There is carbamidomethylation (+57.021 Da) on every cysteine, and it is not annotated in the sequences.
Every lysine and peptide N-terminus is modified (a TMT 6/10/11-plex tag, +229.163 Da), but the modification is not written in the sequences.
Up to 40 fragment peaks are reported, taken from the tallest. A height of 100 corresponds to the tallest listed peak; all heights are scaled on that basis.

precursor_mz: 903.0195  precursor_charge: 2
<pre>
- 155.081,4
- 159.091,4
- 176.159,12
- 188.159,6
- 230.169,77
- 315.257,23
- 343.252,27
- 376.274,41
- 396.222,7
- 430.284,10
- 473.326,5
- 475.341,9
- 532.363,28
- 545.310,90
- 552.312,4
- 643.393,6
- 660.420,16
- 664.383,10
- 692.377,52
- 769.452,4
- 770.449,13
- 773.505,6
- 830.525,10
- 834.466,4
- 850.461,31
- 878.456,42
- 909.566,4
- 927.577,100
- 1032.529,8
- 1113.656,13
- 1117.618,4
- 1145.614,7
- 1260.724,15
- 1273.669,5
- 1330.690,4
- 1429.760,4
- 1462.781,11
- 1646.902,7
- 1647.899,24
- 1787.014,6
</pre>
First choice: ISDFWPGLQGVK, 99%
Modifications: only the fixed ones
Chemical formula: C80[13C]8H135N17[15N]2O21
Mass error: -2.5 ppm
Matched intensity: 89%
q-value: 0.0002
Protein: Peptidase metallopeptidase domain-containing protein (NEMVEDRAFT_v1g32224, A7RJ23)
Residues: 339-350
Protein's organism: Nematostella vectensis
Neutral mass: 1804.024 Da
Stretches of unproven order: none
Annotated peaks:
<pre>
- 155.081,4 (int(PG))
- 159.091,4 (Imm-W)
- 176.159,12 (?)
- 188.159,6 (?)
- 230.169,77 (intact tag)
- 315.257,23 (a1)
- 343.252,27 (b1)
- 376.274,41 (y1)
- 396.222,7 (int(PGLQ))
- 430.284,10 (b2)
- 473.326,5 (?)
- 475.341,9 (y2)
- 532.363,28 (y3)
- 545.310,90 (b3)
- 552.312,4 (int(PGLQGV))
- 643.393,6 (y4-NH3)
- 660.420,16 (y4)
- 664.383,10 (a4)
- 692.377,52 (b4)
- 769.452,4 (?)
- 770.449,13 (?)
- 773.505,6 (y5)
- 830.525,10 (y6)
- 834.466,4 (?)
- 850.461,31 (a5)
- 878.456,42 (b5)
- 909.566,4 (?)
- 927.577,100 (y7)
- 1032.529,8 (b7)
- 1113.656,13 (y8)
- 1117.618,4 (a8)
- 1145.614,7 (b8)
- 1260.724,15 (y9)
- 1273.669,5 (b9)
- 1330.690,4 (b10)
- 1429.760,4 (b11)
- 1462.781,11 (y11)
- 1646.902,7 (?)
- 1647.899,24 (?)
- 1787.014,6 (?)
</pre>

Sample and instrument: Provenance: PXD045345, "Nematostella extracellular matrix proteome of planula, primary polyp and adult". Species: Nematostella vectensis. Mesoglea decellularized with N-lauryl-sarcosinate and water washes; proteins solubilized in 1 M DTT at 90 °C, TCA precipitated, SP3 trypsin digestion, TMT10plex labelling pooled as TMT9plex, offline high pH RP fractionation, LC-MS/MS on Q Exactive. Sample details: material: decellularized mesoglea (extracellular matrix). Proteolysis: trypsin. Measured on Q Exactive.